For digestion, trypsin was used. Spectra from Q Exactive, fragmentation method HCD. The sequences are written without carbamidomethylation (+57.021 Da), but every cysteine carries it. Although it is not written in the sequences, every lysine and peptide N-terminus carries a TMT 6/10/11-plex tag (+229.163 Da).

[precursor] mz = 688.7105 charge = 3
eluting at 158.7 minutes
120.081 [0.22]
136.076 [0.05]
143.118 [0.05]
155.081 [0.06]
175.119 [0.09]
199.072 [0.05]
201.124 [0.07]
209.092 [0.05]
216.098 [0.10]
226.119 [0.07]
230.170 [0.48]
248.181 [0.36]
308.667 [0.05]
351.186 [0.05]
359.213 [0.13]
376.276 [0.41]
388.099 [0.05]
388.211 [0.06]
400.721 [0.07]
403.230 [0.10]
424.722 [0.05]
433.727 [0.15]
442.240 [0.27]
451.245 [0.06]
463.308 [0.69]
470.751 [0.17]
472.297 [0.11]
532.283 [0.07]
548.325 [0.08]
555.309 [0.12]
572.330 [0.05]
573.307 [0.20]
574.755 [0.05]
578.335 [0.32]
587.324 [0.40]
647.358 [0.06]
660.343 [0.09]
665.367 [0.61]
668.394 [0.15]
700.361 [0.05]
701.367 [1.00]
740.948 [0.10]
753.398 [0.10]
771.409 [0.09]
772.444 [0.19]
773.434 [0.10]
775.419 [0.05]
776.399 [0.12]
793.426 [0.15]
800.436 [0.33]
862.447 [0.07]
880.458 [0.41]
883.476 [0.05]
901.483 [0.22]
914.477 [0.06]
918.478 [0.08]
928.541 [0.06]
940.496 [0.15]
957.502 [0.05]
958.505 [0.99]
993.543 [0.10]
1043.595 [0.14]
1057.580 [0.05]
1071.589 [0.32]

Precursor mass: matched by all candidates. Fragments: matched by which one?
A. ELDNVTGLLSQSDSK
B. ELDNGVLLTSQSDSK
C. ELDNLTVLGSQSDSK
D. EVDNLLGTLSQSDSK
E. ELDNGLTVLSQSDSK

The answer is ELDNVTGLLSQSDSK, option A. Matched fragment ions of the b and y series: 15 for A, 10 for B, 10 for C, 11 for D and 12 for E.

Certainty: near certain
Labelled peaks:
201.124,VT internal
216.098,SQ internal
230.170,whole tag
359.213,b1
376.276,y1
388.211,y5-H2O++
463.308,y2
472.297,b2
578.335,y3
587.324,b3
647.358,y4-H2O
665.367,y4
701.367,b4
772.444,a5
775.419,y5-H2O
776.399,y5-NH3
793.426,y5
800.436,b5
862.447,y6-H2O
880.458,y6
883.476,b6-H2O
901.483,b6
940.496,b7-H2O
958.505,b7
993.543,y7
1043.595,a8
1071.589,b8